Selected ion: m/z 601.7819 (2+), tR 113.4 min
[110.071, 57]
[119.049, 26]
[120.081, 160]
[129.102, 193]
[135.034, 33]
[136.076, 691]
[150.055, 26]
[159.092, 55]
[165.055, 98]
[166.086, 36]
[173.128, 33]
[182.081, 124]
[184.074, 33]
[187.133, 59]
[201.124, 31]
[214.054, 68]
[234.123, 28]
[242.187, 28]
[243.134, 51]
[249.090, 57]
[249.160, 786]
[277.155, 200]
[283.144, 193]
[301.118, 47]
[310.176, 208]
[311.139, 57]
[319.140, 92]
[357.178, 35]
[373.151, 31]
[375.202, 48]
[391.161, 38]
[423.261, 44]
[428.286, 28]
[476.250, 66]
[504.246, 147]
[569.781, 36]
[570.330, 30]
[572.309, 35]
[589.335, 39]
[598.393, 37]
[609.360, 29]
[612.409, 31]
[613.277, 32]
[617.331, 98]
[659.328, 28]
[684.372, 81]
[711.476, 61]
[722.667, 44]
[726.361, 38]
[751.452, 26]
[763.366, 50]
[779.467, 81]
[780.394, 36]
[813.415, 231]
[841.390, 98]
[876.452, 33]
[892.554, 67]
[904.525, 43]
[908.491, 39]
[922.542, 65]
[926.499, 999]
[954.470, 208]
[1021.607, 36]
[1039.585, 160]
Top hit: TM(+15.99)LDLFFHY
Chance of being right: 99%
Molecular formula: C58H79N11O15S
Precursor mass error: +1.2 ppm
Share of listed intensity explained: 24%
Backbone bonds with an ion: 6 of 8
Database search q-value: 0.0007
Precursor neutral mass: 1201.549 Da
Order taken from the database: T1-M2
Assignments: {"110.071": "Imm-H", "120.081": "Imm-F", "136.076": "Imm-Y", "182.081": "y1+", "249.090": "b2+", "319.140": "y2+", "569.781": "parent-CH4SO++", "613.277": "y4+", "726.361": "y5+", "841.390": "y6+", "954.470": "y7+"}
Further peaks fit a co-eluting peptide: YLLENFIKY, charge 2, m/z 601.83; its peaks: b2+ 277.155, y2+ 310.176, y3+ 423.261, y4+ 570.330, y5+ 684.372, b6+ 780.394, y6+ 813.415, y7+ 926.499, y8+ 1039.585

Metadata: The analysed material came from Homo sapiens. Recorded for this sample: material: primary tumor tissue (colon); clinical group: colorectal adenocarcinoma; extract: HLA class I peptides (W6/32 immunoprecipitation). No protease was added before measurement. Data were collected on Orbitrap Ascend.